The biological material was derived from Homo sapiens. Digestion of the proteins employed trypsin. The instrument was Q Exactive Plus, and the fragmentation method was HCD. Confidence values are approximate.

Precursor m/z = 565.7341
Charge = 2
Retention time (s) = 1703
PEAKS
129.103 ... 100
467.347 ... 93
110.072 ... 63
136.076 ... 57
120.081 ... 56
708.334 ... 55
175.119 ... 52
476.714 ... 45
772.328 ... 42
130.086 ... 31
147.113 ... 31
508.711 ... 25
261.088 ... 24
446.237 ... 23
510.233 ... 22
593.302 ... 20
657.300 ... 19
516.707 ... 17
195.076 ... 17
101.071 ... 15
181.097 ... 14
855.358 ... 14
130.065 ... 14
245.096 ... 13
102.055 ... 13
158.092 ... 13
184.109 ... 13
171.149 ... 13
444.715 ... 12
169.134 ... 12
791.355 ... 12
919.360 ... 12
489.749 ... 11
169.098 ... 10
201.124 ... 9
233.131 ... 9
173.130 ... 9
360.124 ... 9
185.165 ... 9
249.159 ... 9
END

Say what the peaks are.
120.081 imm. F; 158.092 y1-NH3; 175.119 y1; 184.109 a2; 195.076 b2-NH3; 360.124 int(PM(ox)D); 446.237 y4-CH4SO; 476.714 y8-CH4SO 2+; 508.711 y8 2+; 510.233 y4; 593.302 y5-CH4SO; 657.300 y5; 708.334 y6-CH4SO; 772.328 y6; 919.360 y7

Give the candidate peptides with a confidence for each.
NPM(ox)DFSTM(ox)R
How sure: firm
Lower-ranked matches: none

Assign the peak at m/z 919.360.
Peak at m/z 919.360, assigned y7: the last 7 residues (MDFSTMR), charge 1+.